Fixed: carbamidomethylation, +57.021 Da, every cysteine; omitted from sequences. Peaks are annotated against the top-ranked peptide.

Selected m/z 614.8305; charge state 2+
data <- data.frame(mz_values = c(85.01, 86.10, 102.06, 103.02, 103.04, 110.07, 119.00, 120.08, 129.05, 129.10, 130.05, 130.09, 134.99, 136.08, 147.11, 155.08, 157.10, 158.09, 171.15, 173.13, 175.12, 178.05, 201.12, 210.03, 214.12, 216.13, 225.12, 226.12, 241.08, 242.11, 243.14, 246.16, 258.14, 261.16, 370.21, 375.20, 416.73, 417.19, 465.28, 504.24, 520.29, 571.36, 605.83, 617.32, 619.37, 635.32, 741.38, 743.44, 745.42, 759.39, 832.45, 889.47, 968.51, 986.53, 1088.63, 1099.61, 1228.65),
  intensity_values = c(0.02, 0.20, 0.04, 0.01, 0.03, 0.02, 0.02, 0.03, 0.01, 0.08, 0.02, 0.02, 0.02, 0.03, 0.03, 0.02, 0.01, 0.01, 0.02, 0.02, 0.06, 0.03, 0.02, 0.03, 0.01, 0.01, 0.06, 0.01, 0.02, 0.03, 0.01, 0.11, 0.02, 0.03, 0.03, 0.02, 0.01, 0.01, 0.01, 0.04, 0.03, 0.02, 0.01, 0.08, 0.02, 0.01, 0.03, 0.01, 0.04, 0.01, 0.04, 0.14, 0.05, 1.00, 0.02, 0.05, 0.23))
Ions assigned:
175.12 y1 +R
246.16 y2 +A
375.20 y3 +E
504.24 y4 +E
617.32 y5 +L
745.42 y6 +K
832.45 y7 +S
416.73 y7^2
889.47 y8 +G
986.53 y9 +P
1099.61 y10 +L
130.05 b1 +(+42.01)-S
243.14 b2 +L
158.09 y1-NH3
968.51 y9-H2O
225.12 b2-H2O
102.06 a1
605.83 precursor-H2O^2
1228.65 precursor
155.08 int(PG)
216.13 int(SK)
242.11 int(PGS)
370.21 int(PGSK)
86.10 immonium L/I
Potential peptides:
- (+42.01)-SLPGSKLEEAR, near certain
Molecular formula: C52H89N15O19 | Calculated monoisotopic mass: 1227.6459 Da | Share of listed intensity explained: 77% | From protein: 26S proteasome regulatory subunit RPN6 (RPN6, Q12377) | Protein positions: 2-12 | Observed mass: 1227.646 Da

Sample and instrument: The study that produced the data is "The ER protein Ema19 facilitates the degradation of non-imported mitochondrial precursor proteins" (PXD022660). The study covers Chlamydomonas reinhardtii and Saccharomyces cerevisiae. Sample conditions: material: cell lysate; medium: full medium with 2% glucose; extract: GFP-Trap co-immunoprecipitation, on-bead tryptic digest. Digestion protease: trypsin. The instrument was Q Exactive HF. These are deconvoluted peaks, so an ion of higher charge, the precursor included, can appear at its 1+ m/z.